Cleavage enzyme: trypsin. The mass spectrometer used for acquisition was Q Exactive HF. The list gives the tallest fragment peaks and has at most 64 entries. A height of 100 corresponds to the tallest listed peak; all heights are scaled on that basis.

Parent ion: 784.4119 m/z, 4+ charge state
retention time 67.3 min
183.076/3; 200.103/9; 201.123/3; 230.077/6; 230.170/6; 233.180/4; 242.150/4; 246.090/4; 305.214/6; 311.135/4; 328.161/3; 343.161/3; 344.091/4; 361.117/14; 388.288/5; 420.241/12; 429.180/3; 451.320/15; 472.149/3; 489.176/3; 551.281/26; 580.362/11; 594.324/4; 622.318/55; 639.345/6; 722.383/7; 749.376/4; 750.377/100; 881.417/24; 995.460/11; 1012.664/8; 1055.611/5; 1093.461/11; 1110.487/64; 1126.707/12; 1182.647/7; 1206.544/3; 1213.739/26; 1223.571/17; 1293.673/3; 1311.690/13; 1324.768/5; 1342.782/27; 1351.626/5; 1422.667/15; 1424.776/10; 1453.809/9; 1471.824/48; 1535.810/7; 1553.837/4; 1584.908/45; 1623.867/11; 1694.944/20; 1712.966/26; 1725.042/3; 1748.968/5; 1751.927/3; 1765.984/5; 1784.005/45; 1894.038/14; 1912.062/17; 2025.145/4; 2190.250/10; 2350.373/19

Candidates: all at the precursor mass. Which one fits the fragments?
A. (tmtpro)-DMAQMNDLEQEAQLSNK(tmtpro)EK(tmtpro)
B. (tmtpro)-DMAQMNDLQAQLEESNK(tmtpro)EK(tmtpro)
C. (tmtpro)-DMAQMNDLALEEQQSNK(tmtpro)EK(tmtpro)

B - (tmtpro)-DMAQMNDLQAQLEESNK(tmtpro)EK(tmtpro). Match counts for b and y ions: 15 for A, 22 for B and 15 for C.

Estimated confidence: confident
Annotation: 750.38 b4; 1110.49 b7; 622.32 b3; 1471.82 y7; 1784.01 y10; 1584.91 y8; 1342.78 y6; 1213.74 y5; 551.28 b2; 1712.97 y9; 881.42 b5; 1694.94 y9-H2O; 1912.06 y11; 1223.57 b8; 451.32 y1; 1422.67 b10; 1894.04 y11-H2O; 361.12 int. MND; 420.24 b1; 1126.71 y4; 580.36 y2; 1093.46 b7-NH3; 995.46 b6; 1453.81 y7-H2O; 200.10 int. AQ; 1012.66 y3; 722.38 a4; 305.21 whole tag; 230.08 int. ND; 1765.98 y10-H2O; 1324.77 y6-H2O; 1351.63 b9; 242.15 int. LQ; 594.32 a3; 2025.15 y12; 246.09 int. MN; 1206.54 b8-NH3; 328.16 int. QAQ; 489.18 int. QMND; 343.16 int. NDL